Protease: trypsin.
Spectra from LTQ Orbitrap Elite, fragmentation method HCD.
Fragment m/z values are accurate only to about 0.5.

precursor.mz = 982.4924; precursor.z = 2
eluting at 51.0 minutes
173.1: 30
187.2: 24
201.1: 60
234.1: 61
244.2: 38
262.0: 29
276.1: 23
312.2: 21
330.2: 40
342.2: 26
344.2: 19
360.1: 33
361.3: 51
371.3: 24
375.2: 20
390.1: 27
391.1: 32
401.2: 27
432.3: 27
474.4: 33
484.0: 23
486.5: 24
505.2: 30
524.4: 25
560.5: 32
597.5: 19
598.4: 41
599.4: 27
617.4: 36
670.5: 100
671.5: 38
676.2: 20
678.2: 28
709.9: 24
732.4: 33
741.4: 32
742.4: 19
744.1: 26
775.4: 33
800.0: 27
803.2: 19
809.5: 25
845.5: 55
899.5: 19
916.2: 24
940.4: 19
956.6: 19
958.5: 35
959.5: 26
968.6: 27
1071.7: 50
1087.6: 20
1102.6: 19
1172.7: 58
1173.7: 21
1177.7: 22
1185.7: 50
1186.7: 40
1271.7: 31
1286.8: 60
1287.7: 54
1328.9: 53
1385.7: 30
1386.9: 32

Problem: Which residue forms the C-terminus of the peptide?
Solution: Aspartate, symbol D.

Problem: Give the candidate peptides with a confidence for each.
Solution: NFQDMGVTLLIDKGAIND (0.99)

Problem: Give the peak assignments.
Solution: 234.1 is a2, 244.2 is b2-H2O, 262.0 is b2, 344.2 is y3-NH3, 361.3 is y3, 390.1 is b3, 432.3 is y4, 505.2 is b4, 617.4 is y6, 676.2 is b6-NH3, 732.4 is y7, 775.4 is b7-NH3, 845.5 is y8, 916.2 is b17^2+, 958.5 is y9, 959.5 is y9 isotope, 1071.7 is y10, 1102.6 is b10-NH3, 1172.7 is y11, 1173.7 is y11 isotope, 1271.7 is y12, 1328.9 is y13

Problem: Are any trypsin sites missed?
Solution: It contains 1, located after K13.

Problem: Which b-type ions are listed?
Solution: b2, b3, b4 and b17.

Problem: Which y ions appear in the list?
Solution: y3, y4, y6, y7, y8, y9, y10, y11, y12 and y13.